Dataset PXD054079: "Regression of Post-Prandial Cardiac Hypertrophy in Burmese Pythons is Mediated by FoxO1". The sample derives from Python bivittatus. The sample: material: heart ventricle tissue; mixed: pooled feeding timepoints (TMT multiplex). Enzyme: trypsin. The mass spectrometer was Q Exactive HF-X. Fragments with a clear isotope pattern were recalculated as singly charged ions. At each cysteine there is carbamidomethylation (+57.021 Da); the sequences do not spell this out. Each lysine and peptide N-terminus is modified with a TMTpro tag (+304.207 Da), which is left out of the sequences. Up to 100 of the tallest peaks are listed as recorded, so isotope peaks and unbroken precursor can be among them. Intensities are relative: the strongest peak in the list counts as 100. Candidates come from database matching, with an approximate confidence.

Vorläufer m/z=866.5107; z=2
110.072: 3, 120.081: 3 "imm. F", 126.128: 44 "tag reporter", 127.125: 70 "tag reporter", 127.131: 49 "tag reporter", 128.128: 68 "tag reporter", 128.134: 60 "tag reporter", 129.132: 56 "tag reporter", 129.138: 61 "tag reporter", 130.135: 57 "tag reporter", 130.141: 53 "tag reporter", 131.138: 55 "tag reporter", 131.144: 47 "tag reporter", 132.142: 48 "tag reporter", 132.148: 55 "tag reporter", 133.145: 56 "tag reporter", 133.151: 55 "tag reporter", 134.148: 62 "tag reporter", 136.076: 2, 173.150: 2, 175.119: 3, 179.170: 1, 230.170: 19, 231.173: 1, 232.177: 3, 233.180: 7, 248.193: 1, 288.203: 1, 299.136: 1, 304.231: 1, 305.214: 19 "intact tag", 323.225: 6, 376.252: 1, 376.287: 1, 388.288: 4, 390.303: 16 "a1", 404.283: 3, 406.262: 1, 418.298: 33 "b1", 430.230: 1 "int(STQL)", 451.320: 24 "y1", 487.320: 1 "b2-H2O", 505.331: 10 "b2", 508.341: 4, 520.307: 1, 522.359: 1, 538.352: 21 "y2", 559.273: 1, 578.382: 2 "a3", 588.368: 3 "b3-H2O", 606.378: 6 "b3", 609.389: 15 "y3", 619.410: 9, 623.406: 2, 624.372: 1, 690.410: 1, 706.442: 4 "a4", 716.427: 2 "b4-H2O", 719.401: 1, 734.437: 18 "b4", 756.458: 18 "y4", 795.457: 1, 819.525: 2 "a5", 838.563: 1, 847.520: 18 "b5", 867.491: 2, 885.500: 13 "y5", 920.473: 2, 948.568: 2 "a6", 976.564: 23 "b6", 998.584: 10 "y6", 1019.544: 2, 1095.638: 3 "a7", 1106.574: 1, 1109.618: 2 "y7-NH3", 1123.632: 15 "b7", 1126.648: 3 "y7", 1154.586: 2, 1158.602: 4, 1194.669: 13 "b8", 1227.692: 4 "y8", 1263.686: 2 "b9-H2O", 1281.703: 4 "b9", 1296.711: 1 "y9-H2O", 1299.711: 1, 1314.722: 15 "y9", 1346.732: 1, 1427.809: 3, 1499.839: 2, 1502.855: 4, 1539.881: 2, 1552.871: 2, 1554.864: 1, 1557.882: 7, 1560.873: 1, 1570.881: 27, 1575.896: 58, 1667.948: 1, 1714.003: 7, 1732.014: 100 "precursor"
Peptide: ISTQLEFASK
Conf.: 99%
Elemental formula: C66[13C]14H132N14[15N]4O23; Monoisotopic mass: 1731.0064 Da; Error: +0.3 ppm; Intensity explained: 86%; Neutral mass: 1731.007 Da